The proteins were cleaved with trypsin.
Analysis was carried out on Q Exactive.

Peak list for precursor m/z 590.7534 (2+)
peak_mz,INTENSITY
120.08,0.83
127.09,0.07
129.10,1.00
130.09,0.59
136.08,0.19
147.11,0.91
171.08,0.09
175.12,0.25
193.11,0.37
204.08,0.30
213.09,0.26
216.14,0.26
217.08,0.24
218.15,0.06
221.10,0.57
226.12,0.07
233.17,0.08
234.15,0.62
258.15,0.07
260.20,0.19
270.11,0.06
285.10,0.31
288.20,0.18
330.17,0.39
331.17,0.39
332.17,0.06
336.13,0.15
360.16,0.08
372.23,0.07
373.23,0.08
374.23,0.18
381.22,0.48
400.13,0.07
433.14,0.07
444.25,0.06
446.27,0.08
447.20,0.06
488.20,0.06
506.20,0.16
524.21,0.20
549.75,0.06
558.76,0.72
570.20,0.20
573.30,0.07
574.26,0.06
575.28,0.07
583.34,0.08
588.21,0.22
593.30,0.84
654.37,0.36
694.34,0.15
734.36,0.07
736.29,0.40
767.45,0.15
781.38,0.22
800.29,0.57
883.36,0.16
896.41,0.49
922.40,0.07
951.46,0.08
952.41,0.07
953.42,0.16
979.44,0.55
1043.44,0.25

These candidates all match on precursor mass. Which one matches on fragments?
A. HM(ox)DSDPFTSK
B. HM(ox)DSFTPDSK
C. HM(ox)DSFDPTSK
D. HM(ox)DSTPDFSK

D
Matched b and y ion counts: 8 for A, 8 for B, 8 for C and 12 for D.

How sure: 0.99
Peak annotations: [(120.08, "Imm-F"), (129.10, "y1-H2O"), (130.09, "y1-NH3"), (147.11, "y1"), (213.09, "internal PD"), (216.14, "y2-H2O"), (221.10, "b2-CH4SO"), (234.15, "y2"), (285.10, "b2"), (336.13, "b3-CH4SO"), (360.16, "internal PDF"), (381.22, "y3"), (400.13, "b3"), (524.21, "b5-CH4SO"), (558.76, "parent-CH4SO 2+"), (570.20, "b5-H2O"), (575.28, "y5-H2O"), (588.21, "b5"), (593.30, "y5"), (694.34, "y6"), (736.29, "b7-CH4SO"), (781.38, "y7"), (800.29, "b7"), (883.36, "b8-CH4SO"), (896.41, "y8"), (979.44, "y9-CH4SO"), (1043.44, "y9")]